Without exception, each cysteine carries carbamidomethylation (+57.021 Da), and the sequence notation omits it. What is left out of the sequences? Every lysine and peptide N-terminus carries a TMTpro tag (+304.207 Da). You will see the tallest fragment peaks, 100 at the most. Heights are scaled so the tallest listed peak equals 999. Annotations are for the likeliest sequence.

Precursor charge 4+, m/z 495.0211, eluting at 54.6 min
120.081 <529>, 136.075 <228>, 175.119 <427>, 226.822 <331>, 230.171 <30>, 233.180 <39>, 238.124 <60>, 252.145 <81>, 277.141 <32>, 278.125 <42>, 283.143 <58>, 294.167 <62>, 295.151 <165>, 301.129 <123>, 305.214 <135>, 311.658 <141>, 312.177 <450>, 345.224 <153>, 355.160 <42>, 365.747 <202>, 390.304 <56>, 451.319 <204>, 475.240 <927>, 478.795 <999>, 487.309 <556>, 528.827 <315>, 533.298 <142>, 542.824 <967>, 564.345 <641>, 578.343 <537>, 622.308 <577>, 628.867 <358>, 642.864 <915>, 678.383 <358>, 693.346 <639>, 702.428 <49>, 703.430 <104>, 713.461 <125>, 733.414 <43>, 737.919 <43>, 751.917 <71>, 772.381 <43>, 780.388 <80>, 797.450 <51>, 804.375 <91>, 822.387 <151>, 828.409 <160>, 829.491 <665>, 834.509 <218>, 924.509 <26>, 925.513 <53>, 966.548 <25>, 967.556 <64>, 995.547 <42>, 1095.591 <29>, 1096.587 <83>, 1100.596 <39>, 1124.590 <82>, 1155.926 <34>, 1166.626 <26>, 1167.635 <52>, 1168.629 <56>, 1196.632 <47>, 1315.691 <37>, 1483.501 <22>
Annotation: 175.119 [y(1) +R], 312.177 [y(2) +H], 475.240 [y(3) +Y], 238.124 [y(3)++], 622.308 [y(4) +F], 311.658 [y(4)++], 693.346 [y(5) +A], 822.387 [y(6) +E], 780.388 [y(13)++], 365.747 [b(4)++], 478.795 [b(6)++ +PE], 542.824 [b(7)++ +Q], 578.343 [b(8)++ +A], 642.864 [b(9)++ +E], 678.383 [b(10)++ +A], 751.917 [b(11)++ +F], 294.167 [y(2)-H2O], 295.151 [y(2)-NH3], 804.375 [y(6)-H2O], 713.461 [b(4)-NH3], 390.304 [a(1)], 301.129 [internal YH], 355.160 [internal PEQ], 120.081 [Imm-F], 136.075 [Imm-Y], 305.214 [whole tag]
Potential peptides:
* LGVRPEQAEAFYHR - 99%
Formula: C83[13C]7H138N24[15N]2O24 | Precursor mass error: +0.0 ppm | Explained intensity: 64% | Backbone bonds with an ion: 10 of 13 | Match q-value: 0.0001 | Residues whose order the peaks leave open: G2-R4, P5-E6

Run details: Digestion of the proteins employed trypsin. Source instrument: Orbitrap Fusion Lumos.